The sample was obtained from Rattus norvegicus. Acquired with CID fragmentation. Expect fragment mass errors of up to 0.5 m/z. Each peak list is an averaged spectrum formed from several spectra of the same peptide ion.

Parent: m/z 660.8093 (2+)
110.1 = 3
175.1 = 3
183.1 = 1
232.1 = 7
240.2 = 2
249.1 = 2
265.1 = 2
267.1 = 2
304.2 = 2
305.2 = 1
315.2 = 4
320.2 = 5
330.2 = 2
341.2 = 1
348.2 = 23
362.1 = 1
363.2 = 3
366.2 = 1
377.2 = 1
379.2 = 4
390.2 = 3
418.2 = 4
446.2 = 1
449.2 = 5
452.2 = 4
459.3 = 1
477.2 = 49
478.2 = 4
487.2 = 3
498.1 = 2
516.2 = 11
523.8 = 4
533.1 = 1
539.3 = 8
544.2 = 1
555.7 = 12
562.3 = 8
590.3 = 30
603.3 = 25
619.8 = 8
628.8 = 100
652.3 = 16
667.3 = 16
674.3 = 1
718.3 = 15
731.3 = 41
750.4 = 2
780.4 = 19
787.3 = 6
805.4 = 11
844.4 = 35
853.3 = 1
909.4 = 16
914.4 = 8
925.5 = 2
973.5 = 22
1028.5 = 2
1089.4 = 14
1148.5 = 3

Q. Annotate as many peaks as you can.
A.
y_1	175.1
y_2	232.1
y_3	379.2
y_4	516.2
y_5	603.3
y_6	731.3
y_7	844.4
y_8	973.5
y_8^2	487.2
y_9^2	555.7
b_3	348.2
b_4	477.2
b_5	590.3
b_6	718.3
b_7	805.4
b_9	1089.4
b_3-H2O	330.2
b_7-H2O	787.3
a_2	183.1
a_3	320.2
a_4	449.2
a_5	562.3
a_8	914.4
H immonium	110.1
b_4 M+1	478.2

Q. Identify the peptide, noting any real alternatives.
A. Q(pyro)VHEIQSHM(ox)GR [firm]

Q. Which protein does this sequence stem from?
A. Golgi SNAP receptor complex member 2 (Gosr2, O35165), residues 11 to 21.